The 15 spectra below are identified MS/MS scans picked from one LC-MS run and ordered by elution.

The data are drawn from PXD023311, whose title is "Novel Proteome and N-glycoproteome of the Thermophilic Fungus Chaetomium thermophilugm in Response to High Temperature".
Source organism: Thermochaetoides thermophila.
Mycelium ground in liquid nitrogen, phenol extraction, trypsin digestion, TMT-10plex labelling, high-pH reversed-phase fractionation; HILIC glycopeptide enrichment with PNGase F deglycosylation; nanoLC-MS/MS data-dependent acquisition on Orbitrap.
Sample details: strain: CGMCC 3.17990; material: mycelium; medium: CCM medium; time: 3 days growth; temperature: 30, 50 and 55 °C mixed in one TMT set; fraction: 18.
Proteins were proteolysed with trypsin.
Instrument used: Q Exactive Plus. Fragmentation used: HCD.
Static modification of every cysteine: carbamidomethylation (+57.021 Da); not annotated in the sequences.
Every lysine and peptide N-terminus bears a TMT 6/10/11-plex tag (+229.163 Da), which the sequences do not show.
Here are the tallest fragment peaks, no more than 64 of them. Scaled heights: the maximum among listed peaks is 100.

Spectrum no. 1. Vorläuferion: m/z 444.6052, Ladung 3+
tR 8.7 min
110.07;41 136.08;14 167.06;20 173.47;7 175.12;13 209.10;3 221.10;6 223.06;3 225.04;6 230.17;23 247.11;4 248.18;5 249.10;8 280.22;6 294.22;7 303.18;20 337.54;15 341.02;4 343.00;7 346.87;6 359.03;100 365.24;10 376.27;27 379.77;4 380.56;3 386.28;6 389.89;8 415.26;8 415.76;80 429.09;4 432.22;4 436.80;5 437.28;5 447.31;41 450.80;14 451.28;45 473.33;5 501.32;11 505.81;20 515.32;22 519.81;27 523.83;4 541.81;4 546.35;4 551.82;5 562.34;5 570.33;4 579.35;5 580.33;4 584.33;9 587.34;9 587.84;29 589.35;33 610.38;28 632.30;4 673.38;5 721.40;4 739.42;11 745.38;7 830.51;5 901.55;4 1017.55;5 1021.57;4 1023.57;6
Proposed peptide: KLAEEQR - 90%
Molecular formula: C52[13C]8H104N14[15N]2O17; Calculated mass: 1330.7974 Da; Precursor mass error: -2.8 ppm; From protein: Pre-mRNA-splicing factor 18 (CTHT_0024370, G0S5D0); Species: Chaetomium thermophilum
Fragment matches: y1 (175.12), tag ion (230.17), b1^2+ (294.22), y2 (303.18), b3^2+ (386.28), y3 (432.22), b4^2+ (450.80), b5^2+ (515.32), b6^2+ (579.35), y5 (632.30), y6 (745.38)
Probably co-isolated: KQDAHEYAK, 4+, precursor 445.01. Ions: y1 (376.27), y2 (447.31), y3 (610.38), y4 (739.42), b3 (830.51), b4 (901.55)

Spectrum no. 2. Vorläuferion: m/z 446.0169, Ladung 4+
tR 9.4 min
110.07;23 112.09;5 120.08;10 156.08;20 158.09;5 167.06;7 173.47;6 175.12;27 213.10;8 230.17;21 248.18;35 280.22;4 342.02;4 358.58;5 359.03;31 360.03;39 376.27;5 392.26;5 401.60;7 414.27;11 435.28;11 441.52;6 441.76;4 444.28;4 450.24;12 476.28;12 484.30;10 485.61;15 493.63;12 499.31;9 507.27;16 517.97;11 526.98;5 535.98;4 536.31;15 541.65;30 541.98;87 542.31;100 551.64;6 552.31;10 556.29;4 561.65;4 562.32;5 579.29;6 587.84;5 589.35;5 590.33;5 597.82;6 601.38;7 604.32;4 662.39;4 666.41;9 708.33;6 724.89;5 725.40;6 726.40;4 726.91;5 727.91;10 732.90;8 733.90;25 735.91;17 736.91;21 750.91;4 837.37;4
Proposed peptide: KKEEEFQR - 99%
Molecular formula: C71[13C]12H136N17[15N]3O22; Calculated mass: 1780.0452 Da; Precursor mass error: -3.7 ppm; From protein: RNA helicase (CTHT_0054430, G0SBQ7); Species: Chaetomium thermophilum
Fragment matches: imm(R-NH3) (112.09), imm(F) (120.08), y1-NH3 (158.09), y1 (175.12), tag ion (230.17), b3^3+ (358.58), b4^3+ (401.60), precursor-H2O^4+ (441.52), precursor-NH3^4+ (441.76), y3 (450.24), b6^3+ (493.63), b7^3+ (536.31), y4 (579.29), y7^2+ (597.82), b5^2+ (666.41), y5 (708.33), y6 (837.37)

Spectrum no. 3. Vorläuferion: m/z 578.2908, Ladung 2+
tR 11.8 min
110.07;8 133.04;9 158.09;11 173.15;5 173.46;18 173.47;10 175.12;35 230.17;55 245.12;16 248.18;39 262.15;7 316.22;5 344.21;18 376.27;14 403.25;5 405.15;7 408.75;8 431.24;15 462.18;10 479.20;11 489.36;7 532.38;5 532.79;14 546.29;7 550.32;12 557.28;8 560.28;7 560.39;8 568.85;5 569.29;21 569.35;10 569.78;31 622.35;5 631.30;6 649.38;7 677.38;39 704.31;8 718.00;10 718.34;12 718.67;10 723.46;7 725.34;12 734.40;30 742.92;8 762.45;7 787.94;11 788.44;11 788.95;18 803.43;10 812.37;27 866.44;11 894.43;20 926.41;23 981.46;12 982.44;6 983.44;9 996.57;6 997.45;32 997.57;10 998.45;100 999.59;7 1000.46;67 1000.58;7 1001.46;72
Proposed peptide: NSFVGCSR - 99%
Molecular formula: C45[13C]4H79N14[15N]O15S; Calculated mass: 1154.5705 Da; Precursor mass error: -3.0 ppm; From protein: Serine/threonine-protein kinase BUR1 (CTHT_0028110, G0S7H0); Species: Chaetomium thermophilum
Fragment matches: imm(C(cam)) (133.04), y1-NH3 (158.09), y1 (175.12), tag ion (230.17), y2-NH3 (245.12), y2 (262.15), a1 (316.22), b1 (344.21), a2 (403.25), y3-NH3 (405.15), b2 (431.24), y4-NH3 (462.18), y4 (479.20), a3 (550.32), precursor-H2O^2+ (569.29), precursor-NH3^2+ (569.78), a4 (649.38), b4 (677.38), y6 (725.34), b5 (734.40), y7 (812.37), a6 (866.44), b6 (894.43), b7 (981.46)

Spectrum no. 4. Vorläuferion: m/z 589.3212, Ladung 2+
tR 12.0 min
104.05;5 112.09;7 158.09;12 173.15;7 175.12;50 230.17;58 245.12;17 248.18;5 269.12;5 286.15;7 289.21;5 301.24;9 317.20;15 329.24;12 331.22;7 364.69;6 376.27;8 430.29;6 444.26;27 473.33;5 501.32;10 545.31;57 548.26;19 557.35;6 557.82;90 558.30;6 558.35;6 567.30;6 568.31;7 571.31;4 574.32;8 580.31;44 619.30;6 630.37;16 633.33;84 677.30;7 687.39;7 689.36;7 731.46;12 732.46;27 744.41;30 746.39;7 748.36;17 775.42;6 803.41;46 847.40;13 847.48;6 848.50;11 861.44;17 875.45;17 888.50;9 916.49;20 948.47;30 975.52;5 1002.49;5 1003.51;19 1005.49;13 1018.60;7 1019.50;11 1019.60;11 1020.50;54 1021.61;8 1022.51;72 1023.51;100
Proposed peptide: SIDGSGGLSR - 99%
Molecular formula: C45[13C]4H85N14[15N]O18; Calculated mass: 1176.6302 Da; Precursor mass error: -2.0 ppm; From protein: Vacuolar protein sorting-associated protein 17 (CTHT_0037840, G0S876); Species: Chaetomium thermophilum
Fragment matches: imm(R-NH3) (112.09), y1-NH3 (158.09), y1 (175.12), tag ion (230.17), y2-NH3 (245.12), a1 (289.21), b1 (317.20), b2 (430.29), b3 (545.31), y6-H2O (558.30), precursor-H2O^2+ (580.31), y7 (633.33), b5 (689.36), b6 (746.39), y8 (748.36), a7 (775.42), b7 (803.41), y9 (861.44), a8 (888.50), b8 (916.49)

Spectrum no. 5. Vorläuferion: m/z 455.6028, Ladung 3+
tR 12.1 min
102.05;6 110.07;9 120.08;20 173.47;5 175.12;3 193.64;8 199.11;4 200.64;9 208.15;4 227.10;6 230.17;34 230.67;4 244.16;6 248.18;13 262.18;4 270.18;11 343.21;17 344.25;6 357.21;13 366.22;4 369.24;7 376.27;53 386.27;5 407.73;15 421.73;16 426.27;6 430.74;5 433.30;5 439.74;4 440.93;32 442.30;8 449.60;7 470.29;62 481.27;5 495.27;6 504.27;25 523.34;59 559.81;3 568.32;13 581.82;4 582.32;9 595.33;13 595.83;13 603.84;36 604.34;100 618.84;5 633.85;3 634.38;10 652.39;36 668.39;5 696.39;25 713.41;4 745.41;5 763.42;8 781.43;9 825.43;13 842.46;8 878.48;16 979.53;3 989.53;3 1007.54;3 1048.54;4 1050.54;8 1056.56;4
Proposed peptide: RTPEEFK - 99%
Molecular formula: C56[13C]8H103N13[15N]2O17; Calculated mass: 1363.7865 Da; Precursor mass error: +0.0 ppm; From protein: C2H2-type domain-containing protein (CTHT_0071340, G0SFM1); Species: Chaetomium thermophilum
Fragment matches: imm(E) (102.05), imm(F) (120.08), b1^2+ (193.64), internal TP (199.11), internal PE (227.10), tag ion (230.17), b2^2+ (244.16), y2^2+ (262.18), b4^2+ (357.21), y1 (376.27), b1 (386.27), b5^2+ (421.73), y5-H2O^2+ (430.74), y5^2+ (439.74), precursor-H2O^3+ (449.60), b2-NH3 (470.29), y6-H2O^2+ (481.27), b6^2+ (495.27), y2 (523.34), y3-H2O (634.38), y3 (652.39), b4-NH3 (696.39), b4 (713.41), y4-H2O (763.42), y4 (781.43), b5-NH3 (825.43), b5 (842.46), y5 (878.48), y6 (979.53), b6 (989.53)

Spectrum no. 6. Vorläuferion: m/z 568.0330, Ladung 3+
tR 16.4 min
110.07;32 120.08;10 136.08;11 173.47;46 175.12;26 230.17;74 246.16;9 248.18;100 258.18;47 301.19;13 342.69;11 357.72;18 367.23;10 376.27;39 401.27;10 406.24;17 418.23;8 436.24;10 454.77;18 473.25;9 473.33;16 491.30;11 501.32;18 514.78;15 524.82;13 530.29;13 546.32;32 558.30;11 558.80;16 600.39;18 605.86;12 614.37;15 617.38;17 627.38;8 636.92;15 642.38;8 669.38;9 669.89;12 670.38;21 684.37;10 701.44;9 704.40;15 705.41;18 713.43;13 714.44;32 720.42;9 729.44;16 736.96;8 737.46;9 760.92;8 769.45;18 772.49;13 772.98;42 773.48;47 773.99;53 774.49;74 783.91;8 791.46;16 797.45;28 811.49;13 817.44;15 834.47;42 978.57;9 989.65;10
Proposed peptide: AEALVAAGGKK - 90%
Molecular formula: C68[13C]12H139N16[15N]3O20; Calculated mass: 1701.0757 Da; Precursor mass error: +0.8 ppm; From protein: GPI ethanolamine phosphate transferase 3-like protein (CTHT_0023260, G0S4R5); Species: Chaetomium thermophilum
Fragment matches: tag ion (230.17), y1 (376.27), y8^3+ (401.27), b4 (614.37), y9^2+ (636.92), y10^2+ (701.44), b5 (713.43), y6 (989.65)
Probably co-isolated: HYPGLPPPPGSK, 3+, precursor 569.00. Ions: b2 (530.29), y4 (617.38), b4 (684.37), y5 (714.44), b5 (797.45)

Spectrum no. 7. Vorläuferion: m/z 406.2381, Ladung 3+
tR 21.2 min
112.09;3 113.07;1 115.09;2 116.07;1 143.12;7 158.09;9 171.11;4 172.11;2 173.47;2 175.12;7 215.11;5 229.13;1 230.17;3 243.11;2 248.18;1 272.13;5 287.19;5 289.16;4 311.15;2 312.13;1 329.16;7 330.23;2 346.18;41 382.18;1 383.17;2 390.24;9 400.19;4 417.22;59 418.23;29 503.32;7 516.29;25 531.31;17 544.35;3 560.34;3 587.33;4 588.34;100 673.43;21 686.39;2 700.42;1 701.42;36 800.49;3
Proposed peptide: GMIGIVAGGGR - 99%
Molecular formula: C49[13C]4H94N15[15N]O14S; Calculated mass: 1215.6961 Da; Precursor mass error: -3.0 ppm; From protein: 60S ribosomal protein L2-like protein (CTHT_0023090, G0S4P8); Species: Chaetomium thermophilum
Fragment matches: imm(R-NH3) (112.09), internal IG-CO (143.12), y1-NH3 (158.09), internal IG (171.11), y1 (175.12), y2-NH3 (215.11), tag ion (230.17), internal AGGG (243.11), y3-NH3 (272.13), b1 (287.19), y3 (289.16), y4-NH3 (329.16), y4 (346.18), a2 (390.24), y5-NH3 (400.19), y5 (417.22), b2 (418.23), a3 (503.32), y6 (516.29), b3 (531.31), a4 (560.34), b4 (588.34), a5 (673.43), y8 (686.39), b5 (701.42), b6 (800.49)

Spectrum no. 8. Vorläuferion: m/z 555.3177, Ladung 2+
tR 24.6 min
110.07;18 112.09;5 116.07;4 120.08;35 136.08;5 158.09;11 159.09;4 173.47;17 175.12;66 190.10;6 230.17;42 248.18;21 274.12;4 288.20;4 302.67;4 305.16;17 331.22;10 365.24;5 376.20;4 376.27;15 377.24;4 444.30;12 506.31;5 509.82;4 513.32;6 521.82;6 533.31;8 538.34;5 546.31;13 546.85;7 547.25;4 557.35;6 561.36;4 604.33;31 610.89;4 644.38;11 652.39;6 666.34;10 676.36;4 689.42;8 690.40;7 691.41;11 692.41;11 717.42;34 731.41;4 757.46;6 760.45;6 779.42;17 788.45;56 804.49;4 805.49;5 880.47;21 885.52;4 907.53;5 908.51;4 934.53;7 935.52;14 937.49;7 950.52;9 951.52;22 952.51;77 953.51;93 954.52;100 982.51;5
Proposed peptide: TLCLAFR - 99%
Molecular formula: C47[13C]4H85N12[15N]O12S; Calculated mass: 1108.6266 Da; Precursor mass error: -5.2 ppm; From protein: Phospholipid-transporting ATPase (CTHT_0024690, G0S5L6); Species: Chaetomium thermophilum
Fragment matches: imm(R-NH3) (112.09), imm(F) (120.08), y1-NH3 (158.09), y1 (175.12), tag ion (230.17), y2-NH3 (305.16), b1 (331.22), y3-NH3 (376.20), b2 (444.30), y4 (506.31), precursor-H2O^2+ (546.31), b3 (604.33), y5 (666.34), a4 (689.42), b4 (717.42), a5 (760.45), y6 (779.42), b5 (788.45), a6 (907.53), b6 (935.52)

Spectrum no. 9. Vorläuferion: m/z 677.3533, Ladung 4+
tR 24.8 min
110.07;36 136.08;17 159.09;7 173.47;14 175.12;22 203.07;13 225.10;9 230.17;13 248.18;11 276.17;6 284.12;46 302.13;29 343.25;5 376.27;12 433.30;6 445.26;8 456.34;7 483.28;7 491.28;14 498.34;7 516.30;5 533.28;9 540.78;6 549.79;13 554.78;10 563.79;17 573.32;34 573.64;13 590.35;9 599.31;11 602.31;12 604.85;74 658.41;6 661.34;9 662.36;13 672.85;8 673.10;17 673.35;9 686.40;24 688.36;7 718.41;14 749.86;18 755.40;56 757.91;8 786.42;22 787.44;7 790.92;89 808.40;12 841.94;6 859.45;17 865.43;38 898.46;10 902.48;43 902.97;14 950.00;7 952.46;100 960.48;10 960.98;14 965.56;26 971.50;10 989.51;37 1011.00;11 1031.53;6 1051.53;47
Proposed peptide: TNAGLTDSHAWDSRPPSWPILR - 99%
Molecular formula: C118[13C]4H185N34[15N]O35; Calculated mass: 2705.3877 Da; Precursor mass error: -1.3 ppm; From protein: Dolichyl-phosphate-mannose--protein mannosyltransferase (CTHT_0011540, G0S0X1); Species: Chaetomium thermophilum
Fragment matches: imm(H) (110.07), imm(W) (159.09), y1 (175.12), internal DS (203.07), internal SH (225.10), tag ion (230.17), b2 (445.26), y8^2+ (483.28), y4 (498.34), b3 (516.30), b9-H2O^2+ (554.78), b9^2+ (563.79), b4 (573.32), b10^2+ (599.31), y15^3+ (602.31), y10^2+ (604.85), a5 (658.41), y11^2+ (662.36), precursor-H2O^4+ (672.85), precursor-NH3^4+ (673.10), precursor-NH3^4+ 13C (673.35), b5 (686.40), b12^2+ (749.86), y12^2+ (755.40), y13^2+ (790.92), y14^2+ (859.45), b7 (902.48), y15^2+ (902.97), y16^2+ (960.48), y16^2+ 13C (960.98), y8 (965.56), b8-H2O (971.50), b8 (989.51), y17^2+ (1011.00)

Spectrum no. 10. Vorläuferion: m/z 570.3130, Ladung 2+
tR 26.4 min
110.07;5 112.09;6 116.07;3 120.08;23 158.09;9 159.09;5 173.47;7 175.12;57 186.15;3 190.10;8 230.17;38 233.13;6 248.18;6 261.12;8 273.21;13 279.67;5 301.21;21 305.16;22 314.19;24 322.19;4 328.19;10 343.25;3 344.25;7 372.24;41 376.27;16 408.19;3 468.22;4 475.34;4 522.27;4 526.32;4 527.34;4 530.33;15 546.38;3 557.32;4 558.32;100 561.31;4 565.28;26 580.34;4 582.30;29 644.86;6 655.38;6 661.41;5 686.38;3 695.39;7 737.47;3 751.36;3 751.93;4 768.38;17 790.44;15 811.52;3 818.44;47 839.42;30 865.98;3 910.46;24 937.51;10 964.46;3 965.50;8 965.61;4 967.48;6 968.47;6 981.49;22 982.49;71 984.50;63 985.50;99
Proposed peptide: AAWPYFR - 99%
Molecular formula: C54[13C]4H79N12[15N]O11; Calculated mass: 1138.6127 Da; Precursor mass error: -1.1 ppm; From protein: Peroxisomal hydratase-dehydrogenase-epimerase (CTHT_0039010, G0S3V4); Species: Chaetomium thermophilum
Fragment matches: imm(R-NH3) (112.09), imm(F) (120.08), y1-NH3 (158.09), imm(W) (159.09), y1 (175.12), tag ion (230.17), internal PY-CO (233.13), internal PY (261.12), a1 (273.21), b1 (301.21), y2-NH3 (305.16), y2 (322.19), a2 (344.25), b2 (372.24), internal PYF (408.19), y3-NH3 (468.22), a3 (530.33), b3 (558.32), precursor-H2O^2+ (561.31), y4-NH3 (565.28), y4 (582.30), b4 (655.38), y5-NH3 (751.36), y5 (768.38), a5 (790.44), b5 (818.44), y6 (839.42), a6 (937.51), b6 (965.50)

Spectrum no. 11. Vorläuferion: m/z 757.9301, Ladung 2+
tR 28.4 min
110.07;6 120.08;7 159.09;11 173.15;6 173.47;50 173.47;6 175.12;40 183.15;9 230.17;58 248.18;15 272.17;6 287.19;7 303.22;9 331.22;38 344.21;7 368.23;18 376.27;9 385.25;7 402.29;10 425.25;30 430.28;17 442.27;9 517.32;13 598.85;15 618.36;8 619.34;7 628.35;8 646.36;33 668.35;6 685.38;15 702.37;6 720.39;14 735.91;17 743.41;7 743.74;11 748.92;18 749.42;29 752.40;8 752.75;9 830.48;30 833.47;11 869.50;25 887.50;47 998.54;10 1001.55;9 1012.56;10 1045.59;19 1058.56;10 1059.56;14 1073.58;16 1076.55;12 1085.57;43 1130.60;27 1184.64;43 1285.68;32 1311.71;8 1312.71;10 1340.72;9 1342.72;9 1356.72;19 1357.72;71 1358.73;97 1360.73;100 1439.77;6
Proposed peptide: TVSELAGWGPLR - 99%
Molecular formula: C66[13C]4H112N17[15N]O19; Calculated mass: 1513.8456 Da; Precursor mass error: +0.1 ppm; From protein: Putative mitochondrial outer membrane beta-barrel protein (CTHT_0046540, G0S9N6); Species: Chaetomium thermophilum
Fragment matches: imm(W) (159.09), y1 (175.12), tag ion (230.17), a1 (303.22), b1 (331.22), y3-NH3 (368.23), y3 (385.25), a2 (402.29), y4-NH3 (425.25), b2 (430.28), y4 (442.27), b3 (517.32), a4 (618.36), y5 (628.35), b4 (646.36), y6-NH3 (668.35), y6 (685.38), precursor-H2O^2+ (748.92), precursor-NH3^2+ (749.42), b6 (830.48), y8 (869.50), b7 (887.50), y9 (998.54), a8 (1045.59), b8 (1073.58), y10 (1085.57), b9 (1130.60), y11 (1184.64), b11 (1340.72)

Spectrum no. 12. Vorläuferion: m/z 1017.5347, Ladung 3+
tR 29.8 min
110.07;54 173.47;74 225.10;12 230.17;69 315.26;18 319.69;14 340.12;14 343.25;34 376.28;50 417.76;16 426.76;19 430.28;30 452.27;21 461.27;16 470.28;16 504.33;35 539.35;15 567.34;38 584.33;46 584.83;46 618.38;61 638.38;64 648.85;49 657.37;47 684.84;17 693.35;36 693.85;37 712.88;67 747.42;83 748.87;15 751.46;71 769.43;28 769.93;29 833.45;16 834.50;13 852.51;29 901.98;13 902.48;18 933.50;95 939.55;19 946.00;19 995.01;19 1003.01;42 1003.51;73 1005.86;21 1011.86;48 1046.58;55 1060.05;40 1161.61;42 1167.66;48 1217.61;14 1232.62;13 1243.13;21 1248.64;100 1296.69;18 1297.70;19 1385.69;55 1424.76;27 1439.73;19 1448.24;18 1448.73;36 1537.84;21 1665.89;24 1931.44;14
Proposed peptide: LSHAITSLDEQLQHSDLWENQK - 99%
Molecular formula: C128[13C]8H214N34[15N]2O43; Calculated mass: 3049.5875 Da; Precursor mass error: -1.7 ppm; From protein: NAD-specific glutamate dehydrogenase (CTHT_0027020, G0S6V6); Species: Chaetomium thermophilum
Fragment matches: imm(H) (110.07), internal SH (225.10), tag ion (230.17), a1 (315.26), b4^2+ (319.69), internal HSD (340.12), b1 (343.25), y1 (376.28), b6-H2O^2+ (417.76), b6^2+ (426.76), b2 (430.28), b7-H2O^2+ (461.27), b7^2+ (470.28), y2 (504.33), a3 (539.35), b3 (567.34), b9^2+ (584.33), b9^2+ 13C (584.83), y3 (618.38), b4 (638.38), b10^2+ (648.85), y9-NH3^2+ (684.84), y9^2+ (693.35), y9^2+ 13C (693.85), b11^2+ (712.88), y4 (747.42), y10-NH3^2+ (748.87), b5 (751.46), b12^2+ (769.43), b12^2+ 13C (769.93), b13^2+ (833.45), b6-H2O (834.50), b6 (852.51), b14^2+ (901.98), b14^2+ 13C (902.48), y5 (933.50), b7 (939.55), b16^2+ (1003.01), b16^2+ 13C (1003.51), precursor-NH3^3+ (1011.86), y6 (1046.58), y7 (1161.61), b9 (1167.66), y8 (1248.64), b10 (1296.69), b10 13C (1297.70), y9 (1385.69), b11 (1424.76), b12 (1537.84), b13 (1665.89)

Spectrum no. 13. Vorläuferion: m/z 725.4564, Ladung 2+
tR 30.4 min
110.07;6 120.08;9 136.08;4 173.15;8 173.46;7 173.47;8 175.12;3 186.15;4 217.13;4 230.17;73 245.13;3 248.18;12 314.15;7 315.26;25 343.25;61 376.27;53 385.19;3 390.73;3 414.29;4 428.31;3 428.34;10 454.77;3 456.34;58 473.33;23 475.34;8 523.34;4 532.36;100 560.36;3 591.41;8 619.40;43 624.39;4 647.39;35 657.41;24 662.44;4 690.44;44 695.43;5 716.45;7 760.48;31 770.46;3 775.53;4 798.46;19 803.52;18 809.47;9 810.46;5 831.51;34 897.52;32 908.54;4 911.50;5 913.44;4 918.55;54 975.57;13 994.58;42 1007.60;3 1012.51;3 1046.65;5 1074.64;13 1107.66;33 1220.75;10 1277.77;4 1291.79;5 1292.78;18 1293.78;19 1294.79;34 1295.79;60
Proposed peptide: LLYAIDGVK - 99%
Molecular formula: C63[13C]8H118N12[15N]2O17; Calculated mass: 1448.9008 Da; Precursor mass error: -1.8 ppm; From protein: Senescence domain-containing protein (CTHT_0037910, G0S883); Species: Chaetomium thermophilum
Fragment matches: imm(Y) (136.08), tag ion (230.17), a1 (315.26), b1 (343.25), y1 (376.27), a2 (428.34), b2 (456.34), y2 (475.34), y3 (532.36), a3 (591.41), b3 (619.40), y4 (647.39), a4 (662.44), b4 (690.44), precursor-H2O^2+ (716.45), y5 (760.48), a5 (775.53), b5 (803.52), y6 (831.51), b6 (918.55), b7 (975.57), y7 (994.58), a8 (1046.65), b8 (1074.64), y8 (1107.66)
Probably co-isolated: VVGPSEVPFSAAFPSPK, 3+, precursor 725.41. Ions: b2 (428.31), y2 (473.33), y3 (560.36), y4 (657.41), b6 (798.46), b7 (897.52)

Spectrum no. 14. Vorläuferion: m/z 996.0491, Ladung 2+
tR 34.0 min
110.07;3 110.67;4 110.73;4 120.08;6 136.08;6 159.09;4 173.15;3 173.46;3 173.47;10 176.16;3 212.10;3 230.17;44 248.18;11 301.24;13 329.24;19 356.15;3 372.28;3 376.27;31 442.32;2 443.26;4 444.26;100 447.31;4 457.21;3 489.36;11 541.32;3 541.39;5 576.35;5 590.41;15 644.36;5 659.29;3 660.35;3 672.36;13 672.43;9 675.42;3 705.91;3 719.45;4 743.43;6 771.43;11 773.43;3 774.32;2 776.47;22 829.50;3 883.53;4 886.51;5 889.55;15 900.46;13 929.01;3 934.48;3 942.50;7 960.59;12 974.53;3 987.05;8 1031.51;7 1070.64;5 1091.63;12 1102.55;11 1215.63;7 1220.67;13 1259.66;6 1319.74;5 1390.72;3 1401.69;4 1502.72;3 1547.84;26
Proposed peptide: VDPMVEMALGETLK - 99%
Molecular formula: C82[13C]8H153N17[15N]2O26S2; Calculated mass: 1990.0885 Da; Precursor mass error: -2.4 ppm; From protein: Guanine nucleotide exchange factor synembryn-like protein (CTHT_0058870, G0SCZ0); Species: Chaetomium thermophilum
Fragment matches: tag ion (230.17), a1 (301.24), b1 (329.24), y1 (376.27), b2 (444.26), internal PMVE (457.21), y2 (489.36), b3 (541.32), y3 (590.41), a4 (644.36), internal PMVEMA (659.29), b4 (672.36), y4 (719.45), a5 (743.43), b5 (771.43), y5 (776.47), y6 (889.55), y7 (960.59), precursor-H2O^2+ (987.05), b7 (1031.51), y8 (1091.63), b8 (1102.55), b9 (1215.63), y9 (1220.67), y10 (1319.74), b11 (1401.69), y12 (1547.84)

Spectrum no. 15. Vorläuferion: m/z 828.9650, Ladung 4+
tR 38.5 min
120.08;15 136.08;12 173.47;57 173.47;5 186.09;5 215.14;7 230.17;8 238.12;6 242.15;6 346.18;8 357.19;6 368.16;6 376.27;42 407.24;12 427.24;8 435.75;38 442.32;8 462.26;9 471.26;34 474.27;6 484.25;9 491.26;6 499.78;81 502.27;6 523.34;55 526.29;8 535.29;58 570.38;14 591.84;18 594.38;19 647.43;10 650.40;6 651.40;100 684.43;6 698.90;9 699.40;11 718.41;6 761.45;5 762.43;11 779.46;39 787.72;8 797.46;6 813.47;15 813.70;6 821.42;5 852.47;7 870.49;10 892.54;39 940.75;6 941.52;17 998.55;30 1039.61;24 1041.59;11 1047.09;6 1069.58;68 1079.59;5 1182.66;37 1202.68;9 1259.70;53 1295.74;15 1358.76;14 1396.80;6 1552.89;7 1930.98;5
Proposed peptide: VIQNEGAGALLTGVGPTFVGYFLQGAFK - 99%
Molecular formula: C150[13C]8H244N34[15N]2O41; Calculated mass: 3311.8324 Da; Precursor mass error: -0.4 ppm; From protein: Putative mitochondrial phosphate carrier protein (CTHT_0005820, G0RY88); Species: Chaetomium thermophilum
Fragment matches: imm(F) (120.08), imm(Y) (136.08), internal QG (186.09), internal LT (215.14), tag ion (230.17), internal IQ (242.15), internal PTF (346.18), internal GYF (368.16), y1 (376.27), b2 (442.32), internal PTFVG (502.27), y2 (523.34), b3 (570.38), y3 (594.38), y4 (651.40), b4 (684.43), y5-NH3 (762.43), y5 (779.46), b5 (813.47), y13^2+ (852.47), b6 (870.49), y6 (892.54), b7 (941.52), b8 (998.55), y7 (1039.61), a9 (1041.59), b9 (1069.58), b10 (1182.66), y8 (1202.68), y9 (1259.70), b11 (1295.74), y10 (1358.76), b12 (1396.80), b14 (1552.89)